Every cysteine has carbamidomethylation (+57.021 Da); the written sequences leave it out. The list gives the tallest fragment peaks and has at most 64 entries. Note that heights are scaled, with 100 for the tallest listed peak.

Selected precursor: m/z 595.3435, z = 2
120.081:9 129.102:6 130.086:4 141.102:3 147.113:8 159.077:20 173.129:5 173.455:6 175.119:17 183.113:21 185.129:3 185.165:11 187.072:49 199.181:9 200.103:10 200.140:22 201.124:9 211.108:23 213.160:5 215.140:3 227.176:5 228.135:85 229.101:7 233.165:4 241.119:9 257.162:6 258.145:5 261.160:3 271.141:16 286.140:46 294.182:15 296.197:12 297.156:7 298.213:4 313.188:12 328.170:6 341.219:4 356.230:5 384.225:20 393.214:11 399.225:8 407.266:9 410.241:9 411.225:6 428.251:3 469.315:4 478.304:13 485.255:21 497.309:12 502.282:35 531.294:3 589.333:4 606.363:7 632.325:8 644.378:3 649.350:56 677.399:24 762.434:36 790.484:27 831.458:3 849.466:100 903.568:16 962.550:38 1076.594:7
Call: LNISIFPMVR
Confidence: 99%
Cleavages seen: 7 of 9
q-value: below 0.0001
Protein: PF03932 family protein CutC (cutC, D5RD77)
Position in protein: 49-58
Fragment matches:
mz,ion
120.081,imm(F)
173.129,internal IS-CO
175.119,y1+
183.113,internal IS-H2O
200.140,a2+
201.124,internal IS
211.108,b2-NH3+
228.135,b2+
229.101,internal PM
233.165,internal IF-CO
257.162,y2-NH3+
261.160,internal IF
328.170,internal PMV
341.219,b3+
410.241,b4-H2O+
411.225,b4-NH3+
428.251,b4+
485.255,y4-NH3+
502.282,y4+
632.325,y5-NH3+
649.350,y5+
762.434,y6+
831.458,y7-H2O+
849.466,y7+
962.550,y8+
1076.594,y9+
Looks chimeric with: DAVIIAQALFK [z=2] - y1+ 147.113, b2+ 187.072, b3+ 286.140, y2+ 294.182, b4+ 399.225, y3+ 407.266, y4+ 478.304, y5+ 606.363, y6+ 677.399, y7+ 790.484, y8+ 903.568

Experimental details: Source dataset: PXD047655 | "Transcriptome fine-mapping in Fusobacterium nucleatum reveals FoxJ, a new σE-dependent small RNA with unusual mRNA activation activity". Sample origin: Fusobacterium nucleatum subsp. nucleatum ATCC 23726. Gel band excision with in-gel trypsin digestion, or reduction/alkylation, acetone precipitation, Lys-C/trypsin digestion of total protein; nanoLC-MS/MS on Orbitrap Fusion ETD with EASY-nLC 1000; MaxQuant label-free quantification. Conditions of this sample: strain: ATCC 23726; material: cells; genome: NZ_CP028109.1. Digestion protease: trypsin. MS2 spectra: HCD, acquired on Orbitrap Fusion.